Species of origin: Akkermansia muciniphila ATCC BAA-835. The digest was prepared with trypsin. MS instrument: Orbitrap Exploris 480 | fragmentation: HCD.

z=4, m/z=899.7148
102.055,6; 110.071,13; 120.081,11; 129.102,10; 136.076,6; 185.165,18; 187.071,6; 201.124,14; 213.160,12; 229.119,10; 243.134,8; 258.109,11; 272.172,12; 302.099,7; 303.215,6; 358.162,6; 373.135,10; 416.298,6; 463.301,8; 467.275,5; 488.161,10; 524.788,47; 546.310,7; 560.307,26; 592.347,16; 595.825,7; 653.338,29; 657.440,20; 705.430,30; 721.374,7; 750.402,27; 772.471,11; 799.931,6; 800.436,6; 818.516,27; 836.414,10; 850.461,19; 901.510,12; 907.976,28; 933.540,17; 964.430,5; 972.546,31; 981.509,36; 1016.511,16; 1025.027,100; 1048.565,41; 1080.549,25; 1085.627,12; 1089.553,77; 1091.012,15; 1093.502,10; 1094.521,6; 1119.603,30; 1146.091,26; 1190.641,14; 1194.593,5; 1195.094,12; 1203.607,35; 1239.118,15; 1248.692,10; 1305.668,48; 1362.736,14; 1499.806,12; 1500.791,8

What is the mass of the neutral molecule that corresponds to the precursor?
3594.830 Da, which is the difference m/z − 1.00728 multiplied by 4.

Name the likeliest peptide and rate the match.
1) VILHELLDDAADLESFDTVHNYIAEDQIIRK (prob. 99%)

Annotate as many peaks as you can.
102.055 [imm. E], 110.071 [imm. H], 120.081 [imm. F], 129.102 [y1-H2O], 136.076 [imm. Y], 185.165 [a2], 187.071 [DA internal], 201.124 [TV internal], 213.160 [b2], 229.119 [LD internal], 243.134 [EL internal], 258.109 [DAA internal], 302.099 [DDA internal], 303.215 [y2], 358.162 [DLE internal], 373.135 [EDQ internal], 416.298 [y3], 463.301 [b4], 467.275 [b8++], 524.788 [b9++], 560.307 [b10++], 592.347 [b5], 595.825 [b11++], 653.338 [b12++], 657.440 [y5], 705.430 [b6], 750.402 [y12++], 772.471 [y6], 799.931 [y13++], 800.436 [y13++ 13C], 818.516 [b7], 850.461 [y14++], 901.510 [y7], 907.976 [y15++], 933.540 [b8], 972.546 [y8], 981.509 [y16++], 1016.511 [y17-NH3++], 1025.027 [y17++], 1048.565 [b9], 1080.549 [y18-H2O++], 1085.627 [y9], 1089.553 [y18++], 1119.603 [b10], 1146.091 [y19++], 1190.641 [b11], 1194.593 [y20-H2O++], 1195.094 [y20-NH3++], 1203.607 [y20++], 1239.118 [y21++], 1248.692 [y10], 1305.668 [b12], 1362.736 [y11], 1499.806 [y12]

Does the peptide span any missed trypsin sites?
1 (after R30).

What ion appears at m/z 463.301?
m/z 463.301 is assigned as b4, that is, the first 4 residues (VILH), charge 1+.

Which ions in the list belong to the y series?
y2, y3, y5, y6, y7, y8, y9, y10, y11, y12, y13, y14, y15, y16, y17, y18, y19, y20 and y21.

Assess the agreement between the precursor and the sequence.
The calculated m/z comes out at 899.7124, for an error of +2.6 ppm.